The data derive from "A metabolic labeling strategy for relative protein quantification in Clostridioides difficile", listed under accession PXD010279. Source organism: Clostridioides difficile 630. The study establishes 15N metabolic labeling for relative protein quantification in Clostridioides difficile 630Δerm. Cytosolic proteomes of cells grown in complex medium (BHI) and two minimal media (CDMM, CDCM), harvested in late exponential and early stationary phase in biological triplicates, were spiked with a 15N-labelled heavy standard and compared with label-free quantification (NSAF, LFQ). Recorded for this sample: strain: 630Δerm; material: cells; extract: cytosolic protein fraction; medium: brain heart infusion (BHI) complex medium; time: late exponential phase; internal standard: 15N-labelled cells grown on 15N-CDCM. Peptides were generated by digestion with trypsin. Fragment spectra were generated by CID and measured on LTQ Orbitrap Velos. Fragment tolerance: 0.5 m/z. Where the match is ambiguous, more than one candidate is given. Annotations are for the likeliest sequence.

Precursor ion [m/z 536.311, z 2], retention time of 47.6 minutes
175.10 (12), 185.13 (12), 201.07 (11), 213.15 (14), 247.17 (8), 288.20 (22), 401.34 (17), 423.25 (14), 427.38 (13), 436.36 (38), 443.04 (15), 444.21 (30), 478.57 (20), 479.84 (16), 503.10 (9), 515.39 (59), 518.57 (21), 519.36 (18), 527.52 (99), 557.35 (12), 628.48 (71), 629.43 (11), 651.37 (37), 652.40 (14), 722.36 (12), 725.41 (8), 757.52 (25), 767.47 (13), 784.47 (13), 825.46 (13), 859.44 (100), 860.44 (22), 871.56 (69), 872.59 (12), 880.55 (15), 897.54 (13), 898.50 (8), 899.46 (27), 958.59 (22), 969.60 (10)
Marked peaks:
y1+ +R: 175.10
y2+ +I: 288.20
y3+ +L: 401.34
y4+ +N: 515.39
y5+ +L: 628.48
y6+ +E: 757.52
y7+ +N: 871.56
y7++: 436.36
y8+ +S: 958.59
y8++: 479.84
b2+ +LS: 201.07
b4+ +NE: 444.21
b5+ +L: 557.35
b7+ +NL: 784.47
b8+ +I: 897.54
b7-NH3+: 767.47
b8-NH3+: 880.55
precursor-H2O++: 527.52
y5+ isotope: 629.43
y7+ isotope: 872.59
b8+ isotope: 898.50
Peptide call: LSNELNLIR, 99%
Calculated monoisotopic mass: 1070.6084 Da
Explained intensity: 60%
Bonds covered: 8 of 8
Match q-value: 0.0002
Protein: Aspartate--ammonia ligase (asnA, Q183C9)
Residues: 33-41
Protein's organism: Clostridioides difficile
Stretches of unproven order: none